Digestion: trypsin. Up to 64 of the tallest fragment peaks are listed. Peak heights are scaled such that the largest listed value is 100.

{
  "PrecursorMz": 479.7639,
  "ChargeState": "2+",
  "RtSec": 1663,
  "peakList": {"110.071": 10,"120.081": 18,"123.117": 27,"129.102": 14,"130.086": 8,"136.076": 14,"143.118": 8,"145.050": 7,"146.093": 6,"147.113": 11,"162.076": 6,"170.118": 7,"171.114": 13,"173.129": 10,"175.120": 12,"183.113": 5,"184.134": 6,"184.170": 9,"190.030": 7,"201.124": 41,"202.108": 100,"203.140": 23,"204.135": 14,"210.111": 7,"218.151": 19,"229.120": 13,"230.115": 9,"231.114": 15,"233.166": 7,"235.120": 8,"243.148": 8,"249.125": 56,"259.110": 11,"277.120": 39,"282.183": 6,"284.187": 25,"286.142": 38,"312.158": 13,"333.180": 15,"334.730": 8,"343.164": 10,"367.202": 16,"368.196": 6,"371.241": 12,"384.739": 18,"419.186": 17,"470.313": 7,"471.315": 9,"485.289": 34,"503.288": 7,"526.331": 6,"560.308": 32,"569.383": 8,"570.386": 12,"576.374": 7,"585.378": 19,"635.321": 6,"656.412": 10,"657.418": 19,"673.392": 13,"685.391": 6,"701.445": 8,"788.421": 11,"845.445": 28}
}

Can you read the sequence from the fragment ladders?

Precursor (2+) at m/z 479.7639: neutral mass 957.513 Da.

y ladder, read from the C-terminal end, beginning with water plus a proton (19.018):
y1 147.113: +128.095 = K
y2 218.151: +71.038 = A
y3 333.180: +115.029 = D
y5 503.288: +170.108 = possibly A + V, or G + L/I
y6 560.308: +57.020 = G
y7 673.392: +113.084 = L/I
y8 788.421: +115.029 = D
y9 845.445: +57.024 = G
Last y ion to MH+: 113.08 = L/I

For the b series, read from the N-terminus and start from a proton (1.007):
b2 171.114: +170.107 = possibly A + V, or G + L/I
b3 286.142: +115.028 = D

So far the sequence reads LGDLG[170.108]DAK, with masses in place of the unread parts. Mass does not tell L from I, so L stands for either.

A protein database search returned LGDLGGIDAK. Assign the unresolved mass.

170.108 = GI (calculated 170.106)
Its calculated mass is 957.513 Da, and the precursor gives 957.513.

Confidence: almost certain, 99%
Interpreted peaks: y1 at 147.113, y2 at 218.151, y3 at 333.180, y5 at 503.288, y6 at 560.308, y7 at 673.392, y8 at 788.421, y9 at 845.445, b2 at 171.114, b3 at 286.142, y1-H2O at 129.102, y1-NH3 at 130.086, y2-NH3 at 201.124, a2 at 143.118, int(GDLG) at 343.164